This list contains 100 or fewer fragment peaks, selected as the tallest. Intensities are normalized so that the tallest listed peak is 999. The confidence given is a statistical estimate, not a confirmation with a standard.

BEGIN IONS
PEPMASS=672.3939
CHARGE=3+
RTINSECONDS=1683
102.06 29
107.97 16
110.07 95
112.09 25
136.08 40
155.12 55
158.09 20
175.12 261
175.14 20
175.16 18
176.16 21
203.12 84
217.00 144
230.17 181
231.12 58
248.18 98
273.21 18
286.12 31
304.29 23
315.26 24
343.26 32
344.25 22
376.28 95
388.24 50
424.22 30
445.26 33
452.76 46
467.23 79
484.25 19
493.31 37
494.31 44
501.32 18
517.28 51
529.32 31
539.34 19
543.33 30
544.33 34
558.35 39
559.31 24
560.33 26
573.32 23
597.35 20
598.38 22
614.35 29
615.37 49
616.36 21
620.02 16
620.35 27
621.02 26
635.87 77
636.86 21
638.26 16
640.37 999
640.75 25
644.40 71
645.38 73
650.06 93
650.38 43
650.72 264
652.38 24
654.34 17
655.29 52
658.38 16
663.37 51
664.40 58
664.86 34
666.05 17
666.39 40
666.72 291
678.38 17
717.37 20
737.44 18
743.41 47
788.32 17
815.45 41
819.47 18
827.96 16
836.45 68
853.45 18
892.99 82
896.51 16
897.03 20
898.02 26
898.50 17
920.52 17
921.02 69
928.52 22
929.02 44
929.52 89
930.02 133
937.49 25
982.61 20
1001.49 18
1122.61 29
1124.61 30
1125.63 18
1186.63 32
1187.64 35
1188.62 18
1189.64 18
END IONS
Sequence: [+229.1629]-RLQLLEEENK[+229.1629]ER
Confidence: probable
PTMs: a TMT 6/10/11-plex tag on the N-terminus and a TMT 6/10/11-plex tag on K10 | Molecular formula: C81[13C]8H153N23[15N]2O27 | Monoisotopic mass: 2014.1577 Da | Precursor mass error: +1.1 ppm | Bond coverage: 5 of 11 | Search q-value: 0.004 | Measured neutral mass: 2014.160 Da | Residues whose order the peaks leave open: L2-E6, N9-E11
Peak labels:
- precursor-NH3^3+, 666.72
- y1, 175.12
- intact tag, 230.17
- y3-NH3, 644.40
- b11^2+, 921.02
- y6^2+, 517.28
- y4^2+, 388.24
- y5^2+, 452.76
- y11^2+, 815.45
- precursor-H2O^3+, 666.39
- immonium E, 102.06
- immonium R-NH3, 112.09
- b6, 982.61
- y1-NH3, 158.09

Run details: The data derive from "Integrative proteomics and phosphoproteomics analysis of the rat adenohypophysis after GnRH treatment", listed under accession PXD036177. In terms of species, the sample is from Rattus norvegicus. Recorded for this sample: material: adenohypophysis; multiplexed conditions: negative control and GnRH (gonadorelin) treated. The digestion used trypsin. Run on Q Exactive HF, fragmented with HCD.